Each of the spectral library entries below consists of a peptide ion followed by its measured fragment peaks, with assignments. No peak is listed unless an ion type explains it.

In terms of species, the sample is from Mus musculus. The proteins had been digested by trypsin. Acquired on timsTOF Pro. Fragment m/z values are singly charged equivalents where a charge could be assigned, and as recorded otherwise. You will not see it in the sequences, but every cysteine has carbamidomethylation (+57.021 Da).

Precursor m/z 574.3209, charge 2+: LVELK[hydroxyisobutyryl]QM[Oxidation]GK
213.160|2 (b2)
342.204|2 (b3)
351.168|2 (y3)
455.285|1 (b4)
479.228|6 (y4)
542.323|2 (p-CH4SO²⁺)
669.417|3 (b5)
693.355|12 (y5)
742.443|2 (y6-CH4SO)
806.440|15 (y6)
871.480|5 (y7-CH4SO)
917.475|3 (y7-H2O)
935.484|46 (y7)
1034.548|7 (y8)
1147.635|100 (p)
Confidence: strong, 90%

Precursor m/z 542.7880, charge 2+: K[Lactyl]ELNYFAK
302.173|7 (a2)
312.155|1 (b2-H2O)
313.137|2 (b2-NH3)
330.168|6 (b2)
365.222|1 (y3)
443.253|2 (b3)
528.278|7 (y4)
540.266|2 (b4-NH3)
642.325|10 (y5)
720.357|6 (b5)
755.409|47 (y6)
867.431|8 (b6)
884.454|16 (y7)
938.476|2 (b7)
1084.570|100 (p)
Confidence: strong, 90%

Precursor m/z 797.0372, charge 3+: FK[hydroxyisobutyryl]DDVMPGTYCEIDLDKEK
256.128|1 (internal PGT)
330.128|1 (internal DDV)
345.178|2 (b2-NH3)
362.204|5 (b2)
477.236|1 (b3)
519.270|1 (y4)
544.260|1 (internal K[hydroxyisobutyryl]DDV)
592.253|2 (b4)
611.776|2 (b10-H2O²⁺)
632.366|1 (y5)
663.335|3 (a5)
673.315|2 (b5-H2O)
691.325|5 (b5)
747.383|7 (y6)
822.366|14 (b6)
860.472|3 (y7)
956.940|3 (y16²⁺)
989.512|1 (y8)
1059.483|2 (b9-H2O)
1077.479|2 (b9)
1121.519|3 (y18²⁺)
1149.544|9 (y9)
1312.609|5 (y10)
1413.646|3 (y11)
1549.707|5 (y13-H2O)
1567.729|29 (y13)
1698.771|8 (y14)
1797.836|2 (y15)
2010.898|3 (y17-NH3)
2027.889|36 (y17)
2242.027|3 (y18)
2389.092|100 (p)
Confidence: strong, 90%

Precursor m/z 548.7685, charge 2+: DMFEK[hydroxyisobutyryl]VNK
244.125|1 (y2-NH3)
261.158|2 (y2)
394.136|2 (b3)
491.256|2 (y7²⁺)
523.188|2 (b4)
557.327|1 (y4-NH3)
574.352|8 (y4)
685.389|2 (y5-H2O)
686.382|3 (y5-NH3)
703.399|15 (y5)
737.314|2 (b5)
836.394|2 (b6)
850.468|48 (y6)
1096.528|100 (p)
Confidence: strong, 90%